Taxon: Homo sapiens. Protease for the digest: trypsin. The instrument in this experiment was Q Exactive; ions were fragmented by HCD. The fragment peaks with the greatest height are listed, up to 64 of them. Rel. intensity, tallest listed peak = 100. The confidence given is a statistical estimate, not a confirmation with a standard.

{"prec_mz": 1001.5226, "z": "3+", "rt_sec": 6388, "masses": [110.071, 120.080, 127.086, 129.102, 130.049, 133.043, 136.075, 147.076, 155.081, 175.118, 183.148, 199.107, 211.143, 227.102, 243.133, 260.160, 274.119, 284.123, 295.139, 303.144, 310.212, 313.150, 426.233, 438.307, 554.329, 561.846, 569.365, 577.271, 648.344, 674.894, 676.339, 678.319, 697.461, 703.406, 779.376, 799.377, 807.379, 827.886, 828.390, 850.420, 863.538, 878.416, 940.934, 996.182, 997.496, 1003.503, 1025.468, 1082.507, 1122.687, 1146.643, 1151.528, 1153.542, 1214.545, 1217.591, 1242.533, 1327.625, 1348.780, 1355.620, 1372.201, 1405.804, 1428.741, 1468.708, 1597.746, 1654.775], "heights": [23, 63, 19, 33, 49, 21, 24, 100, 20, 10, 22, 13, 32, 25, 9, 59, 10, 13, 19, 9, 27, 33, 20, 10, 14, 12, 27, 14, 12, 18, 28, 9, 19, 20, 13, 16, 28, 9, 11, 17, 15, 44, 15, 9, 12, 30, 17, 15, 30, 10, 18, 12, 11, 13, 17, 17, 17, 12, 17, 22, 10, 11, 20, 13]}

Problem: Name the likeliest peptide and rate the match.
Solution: {"YRDAAVMAFGC[Carbamidomethyl]ILEGPEPSQLKPLVIQ": 0.90}

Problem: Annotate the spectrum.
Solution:
y_1 147.076
y_2 260.160
y_5 569.365
y_6 697.461
y_10 1122.687
y_10^2 561.846
y_12 1348.780
y_12^2 674.894
y_13 1405.804
y_13^2 703.406
b_5 577.271
b_6 676.339
b_7 807.379
b_8 878.416
b_10 1082.507
b_11 1242.533
b_12 1355.620
b_12^2 678.319
b_13 1468.708
b_14 1597.746
b_14^2 799.377
b_15 1654.775
b_15^2 827.886
b_17^2 940.934
b_21^2 1153.542
b_22^2 1217.591
b_25^2 1372.201
b_26^2 1428.741
y_1-NH3 130.049
y_2-NH3 243.133
b_2-NH3 303.144
a_6 648.344
a_8 850.420
a_11 1214.545
a_12 1327.625
int. GP-CO 127.086
int. GP 155.081
int. PL-CO 183.148
int. PE-CO 199.107
int. PL 211.143
int. PE 227.102
int. C[Carbamidomethyl]I 274.119
int. EGP 284.123
int. PSQ-H2O 295.139
int. PLV 310.212
int. PSQ 313.150
int. PSQL 426.233
int. KPLV 438.307
int. PSQLK 554.329
imm. F 120.080
imm. C(cam) 133.043
imm. Y 136.075
b_15^2 M+1 828.390

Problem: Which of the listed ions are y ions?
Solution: y1, y2, y5, y6, y10, y12 and y13.